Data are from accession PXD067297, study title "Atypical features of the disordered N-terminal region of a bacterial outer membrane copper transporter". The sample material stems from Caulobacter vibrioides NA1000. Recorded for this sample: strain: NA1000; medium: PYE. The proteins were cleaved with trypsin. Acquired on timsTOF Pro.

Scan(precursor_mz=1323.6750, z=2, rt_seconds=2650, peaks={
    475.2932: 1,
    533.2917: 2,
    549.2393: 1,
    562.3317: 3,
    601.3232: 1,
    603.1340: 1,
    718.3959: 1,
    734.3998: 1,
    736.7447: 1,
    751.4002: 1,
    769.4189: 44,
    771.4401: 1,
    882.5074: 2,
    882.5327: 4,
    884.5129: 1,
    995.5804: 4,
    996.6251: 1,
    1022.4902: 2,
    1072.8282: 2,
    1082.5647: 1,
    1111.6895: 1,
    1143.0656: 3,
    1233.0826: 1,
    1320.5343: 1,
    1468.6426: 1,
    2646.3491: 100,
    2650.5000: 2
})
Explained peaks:
- b4, 475.2932
- b5, 562.3317
- y6, 601.3232
- y8-H2O, 751.4002
- y8, 769.4189
- y9, 882.5074
- y10, 995.5804
- y22²⁺, 1143.0656
- parent, 2646.3491
Best hit: YVVISC(+57.02)GNQETSEALLIPAANPTAK (0.90)
Formula: C115H188N30O39S
Theoretical neutral mass: 2645.3371 Da
Mass error: -0.6 ppm
Explained intensity: 85%
Cleavages seen: 7 of 24
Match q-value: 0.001
Organism: Caulobacter vibrioides
Stretches of unproven order: Y1-V3, C6-L15, P18-A19, A20-K25